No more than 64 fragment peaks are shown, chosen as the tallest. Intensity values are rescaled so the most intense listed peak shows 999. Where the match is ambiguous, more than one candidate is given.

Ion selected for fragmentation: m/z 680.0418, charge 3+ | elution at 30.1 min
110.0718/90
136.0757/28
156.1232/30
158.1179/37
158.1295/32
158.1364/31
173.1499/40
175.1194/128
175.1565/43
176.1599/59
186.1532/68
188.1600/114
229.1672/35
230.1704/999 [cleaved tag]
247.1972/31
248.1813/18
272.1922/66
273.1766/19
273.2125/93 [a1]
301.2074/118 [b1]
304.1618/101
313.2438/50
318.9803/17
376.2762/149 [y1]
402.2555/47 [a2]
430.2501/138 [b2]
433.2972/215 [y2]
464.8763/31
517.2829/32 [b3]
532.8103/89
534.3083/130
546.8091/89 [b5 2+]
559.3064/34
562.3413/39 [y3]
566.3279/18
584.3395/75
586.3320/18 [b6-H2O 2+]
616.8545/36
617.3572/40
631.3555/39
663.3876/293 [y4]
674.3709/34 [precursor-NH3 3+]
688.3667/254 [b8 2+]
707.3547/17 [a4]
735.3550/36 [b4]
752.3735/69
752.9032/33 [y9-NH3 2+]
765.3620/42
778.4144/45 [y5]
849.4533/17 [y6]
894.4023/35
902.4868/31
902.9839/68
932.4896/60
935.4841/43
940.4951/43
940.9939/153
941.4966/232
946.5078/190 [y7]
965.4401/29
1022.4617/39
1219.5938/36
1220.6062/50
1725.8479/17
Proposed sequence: [TMT6plex]-AESW[Dioxidation]K[TMT6plex]PADTEGK[TMT6plex]
P(correct): 90%
Formula: C81[13C]12H147N18[15N]3O29
Monoisotopic mass: 2037.0987 Da
Share of listed intensity explained: 54%
Cleavages seen: 11 of 11
From protein: Eukaryotic translation initiation factor 4 gamma 3 (Eif4g3, Q80XI3)
Measured neutral mass: 2037.104 Da

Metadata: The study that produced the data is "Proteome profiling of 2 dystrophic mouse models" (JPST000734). The sample was prepared from Mus musculus. The sample: strain: C57BL/6 background; material: tibialis anterior muscle; health: mixed: healthy and Duchenne muscular dystrophy models; time: 16 weeks of age; multiplexed genotypes: wild type, mdx, mdx52 (3 mice each); fraction: IEF fraction 61. The proteins had been digested by trypsin. The peptide ions were fragmented by HCD; the mass spectrometer was Q Exactive.